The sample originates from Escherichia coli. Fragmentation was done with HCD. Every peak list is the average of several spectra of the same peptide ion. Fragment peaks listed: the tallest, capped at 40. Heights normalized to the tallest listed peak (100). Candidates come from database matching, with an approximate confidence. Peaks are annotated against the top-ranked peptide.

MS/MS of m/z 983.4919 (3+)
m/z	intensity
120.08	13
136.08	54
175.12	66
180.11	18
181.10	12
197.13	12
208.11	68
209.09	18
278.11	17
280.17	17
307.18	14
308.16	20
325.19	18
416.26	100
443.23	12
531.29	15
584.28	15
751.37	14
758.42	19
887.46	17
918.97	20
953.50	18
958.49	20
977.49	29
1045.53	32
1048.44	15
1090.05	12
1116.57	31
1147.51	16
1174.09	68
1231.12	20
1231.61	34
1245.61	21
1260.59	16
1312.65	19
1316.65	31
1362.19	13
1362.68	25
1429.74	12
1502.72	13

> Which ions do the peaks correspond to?
175.12 y1, 416.26 y4, 531.29 y5, 758.42 y7, 887.46 y8, 958.49 y9, 1045.53 y10, 1116.57 y11, 1245.61 y12, 1316.65 y13, 1429.74 y14, 1090.05 y21^2, 1174.09 y23^2, 1231.12 y24^2, 1312.65 y25^2, 1362.19 y26^2, 325.19 b3, 208.11 b2-H2O, 209.09 b2-NH3, 307.18 b3-H2O, 308.16 b3-NH3, 584.28 b5-H2O, 1048.44 b10-NH3, 1147.51 b11-NH3, 1260.59 b12-NH3, 1502.72 b14-NH3, 977.49 prec-H2O^3, 197.13 int. PV, 278.11 int. YN, 136.08 imm(Y), 1231.61 y24^2 13C, 1362.68 y26^2 13C

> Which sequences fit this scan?
1. QPVYNPATGDVLLEIAEASAEQVDAAVR with a sodium ion in place of a proton (+21.982 Da); the site is not settled, probability 99%

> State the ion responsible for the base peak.
The peak at m/z 416.26 is y4: the last 4 residues (AAVR), charge 1+.

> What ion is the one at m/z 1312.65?
The peak at m/z 1312.65 belongs to y25^2, i.e. the last 25 residues (YNPATGDVLLEIAEASAEQVDAAVR), charge 2+.

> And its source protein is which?
Gamma-aminobutyraldehyde dehydrogenase (patD, P77674), residues 19 to 46.

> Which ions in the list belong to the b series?
b3.